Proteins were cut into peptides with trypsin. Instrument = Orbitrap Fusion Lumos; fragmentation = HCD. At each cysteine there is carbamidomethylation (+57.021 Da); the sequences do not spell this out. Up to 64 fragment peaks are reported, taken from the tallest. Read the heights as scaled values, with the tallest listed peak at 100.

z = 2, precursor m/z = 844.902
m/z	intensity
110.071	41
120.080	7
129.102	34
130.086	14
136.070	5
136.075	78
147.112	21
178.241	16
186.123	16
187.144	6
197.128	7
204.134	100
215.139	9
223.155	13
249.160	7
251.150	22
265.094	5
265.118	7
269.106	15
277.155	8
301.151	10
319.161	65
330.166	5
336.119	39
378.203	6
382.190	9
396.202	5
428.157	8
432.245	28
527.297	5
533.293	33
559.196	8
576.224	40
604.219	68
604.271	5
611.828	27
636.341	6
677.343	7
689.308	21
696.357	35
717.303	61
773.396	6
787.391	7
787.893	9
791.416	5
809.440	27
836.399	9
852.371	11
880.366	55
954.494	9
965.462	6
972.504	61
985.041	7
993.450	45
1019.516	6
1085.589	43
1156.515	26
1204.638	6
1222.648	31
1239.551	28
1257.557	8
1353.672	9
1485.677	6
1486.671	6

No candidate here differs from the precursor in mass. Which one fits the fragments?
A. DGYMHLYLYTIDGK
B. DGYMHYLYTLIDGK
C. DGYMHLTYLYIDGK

Choice A, DGYMHLYLYTIDGK. The number of matched b and y ions is 21 for A, 16 for B and 16 for C.

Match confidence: firm
Ions assigned:
- 110.071: imm. H
- 129.102: y(1)-H2O
- 130.086: y(1)-NH3
- 136.075: imm. Y
- 147.112: y(1)
- 186.123: y(2)-H2O
- 187.144: internal TI-CO
- 197.128: internal TI-H2O
- 204.134: y(2)
- 215.139: internal TI
- 223.155: internal HL-CO
- 249.160: internal LY-CO
- 251.150: internal HL
- 265.118: internal YT
- 269.106: internal MH
- 277.155: internal LY
- 301.151: y(3)-H2O
- 319.161: y(3)
- 330.166: internal TID
- 336.119: b(3)
- 378.203: internal LYT
- 382.190: internal MHL
- 432.245: y(4)
- 527.297: internal HLYL
- 533.293: y(5)
- 576.224: a(5)
- 604.219: b(5)
- 611.828: y(10)(2+)
- 677.343: y(11)(2+)
- 689.308: a(6)
- 696.357: y(6)
- 717.303: b(6)
- 787.391: y(13)(2+)
- 787.893: y(13)(2+) M+1
- 809.440: y(7)
- 852.371: a(7)
- 880.366: b(7)
- 954.494: y(8)-H2O
- 972.504: y(8)
- 993.450: b(8)
- 1085.589: y(9)
- 1156.515: b(9)
- 1204.638: y(10)-H2O
- 1222.648: y(10)
- 1239.551: b(10)-H2O
- 1257.557: b(10)
- 1485.677: b(12)
- 1486.671: b(12) M+1